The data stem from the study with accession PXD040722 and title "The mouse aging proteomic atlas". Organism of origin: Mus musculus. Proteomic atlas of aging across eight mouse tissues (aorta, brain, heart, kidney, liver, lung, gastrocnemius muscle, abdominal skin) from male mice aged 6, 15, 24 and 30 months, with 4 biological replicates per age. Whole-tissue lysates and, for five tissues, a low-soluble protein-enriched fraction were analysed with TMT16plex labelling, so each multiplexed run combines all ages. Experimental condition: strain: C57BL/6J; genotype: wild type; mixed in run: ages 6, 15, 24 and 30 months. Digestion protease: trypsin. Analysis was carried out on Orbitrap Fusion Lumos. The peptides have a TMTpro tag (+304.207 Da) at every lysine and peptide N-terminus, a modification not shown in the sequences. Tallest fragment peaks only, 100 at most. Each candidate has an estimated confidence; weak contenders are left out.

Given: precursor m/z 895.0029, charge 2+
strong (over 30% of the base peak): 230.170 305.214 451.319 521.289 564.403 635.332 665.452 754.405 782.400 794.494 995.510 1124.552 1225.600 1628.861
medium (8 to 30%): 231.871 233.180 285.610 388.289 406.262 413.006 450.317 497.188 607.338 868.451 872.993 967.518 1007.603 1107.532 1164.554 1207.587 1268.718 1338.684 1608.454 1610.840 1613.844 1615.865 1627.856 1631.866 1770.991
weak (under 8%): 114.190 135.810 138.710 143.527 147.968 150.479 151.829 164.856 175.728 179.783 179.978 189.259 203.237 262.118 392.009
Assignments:
451.319	y1 +K
564.403	y2 +L
665.452	y3 +T
794.494	y4 +E
1007.603	y6 +NV
1268.718	y8 +NF
406.262	b1 +T
521.289	b2 +N[+0.9840]
635.332	b3 +N
782.400	b4 +F
995.510	b6 +NV
1124.552	b7 +E
1225.600	b8 +T
1338.684	b9 +L
1107.532	b7-NH3
1207.587	b8-H2O
607.338	a3
754.405	a4
967.518	a6
262.118	internal NF
305.214	whole tag
Suggested sequence: TN[+0.9840]NFNVETLK
Confidence: very strong, 99%
Modified residues: deamidation on N2; Molecular formula: C67[13C]14H131N15[15N]4O25; Calculated mass: 1787.9915 Da; Mass error: -0.1 ppm; Bonds covered: 8 of 9; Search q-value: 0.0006